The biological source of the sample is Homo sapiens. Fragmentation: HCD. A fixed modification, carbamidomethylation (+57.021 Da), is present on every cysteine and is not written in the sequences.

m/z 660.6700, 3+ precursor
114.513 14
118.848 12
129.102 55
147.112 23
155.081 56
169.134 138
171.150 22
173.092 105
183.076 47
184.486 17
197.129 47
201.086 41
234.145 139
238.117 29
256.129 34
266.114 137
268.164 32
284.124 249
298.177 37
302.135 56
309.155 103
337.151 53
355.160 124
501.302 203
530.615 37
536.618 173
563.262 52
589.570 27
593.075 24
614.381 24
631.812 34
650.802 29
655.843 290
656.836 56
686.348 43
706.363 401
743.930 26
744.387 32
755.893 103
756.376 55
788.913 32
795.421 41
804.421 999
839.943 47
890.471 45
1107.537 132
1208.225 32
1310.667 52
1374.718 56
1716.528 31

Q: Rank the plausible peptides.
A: EATAPVTPSRPEGGEPGLSK 90%

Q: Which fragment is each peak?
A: y1-H2O+ = 129.102, y1+ = 147.112, int. PG = 155.081, int. PV-CO = 169.134, a2+ = 173.092, b2-H2O+ = 183.076, int. PV = 197.129, b2+ = 201.086, y2+ = 234.145, int. APV = 268.164, b3-H2O+ = 284.124, int. PVT = 298.177, b3+ = 302.135, b4-H2O+ = 355.160, y5+ = 501.302, y13++ = 655.843, y14++ = 706.363, y8+ = 744.387, y15++ = 755.893, y16-H2O++ = 795.421, y16++ = 804.421, y17++ = 839.943, y18++ = 890.471, y13+ = 1310.667

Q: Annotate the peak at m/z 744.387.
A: At m/z 744.387 the ion is y8+, which denotes the last 8 residues (GGEPGLSK), charge 1+.

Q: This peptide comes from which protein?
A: Partner of Y14 and mago (PYM1, Q9BRP8), residues 66 to 85.

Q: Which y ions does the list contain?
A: y1, y2, y5, y8, y13, y14, y15, y16, y17 and y18.

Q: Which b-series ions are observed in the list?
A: b2 and b3.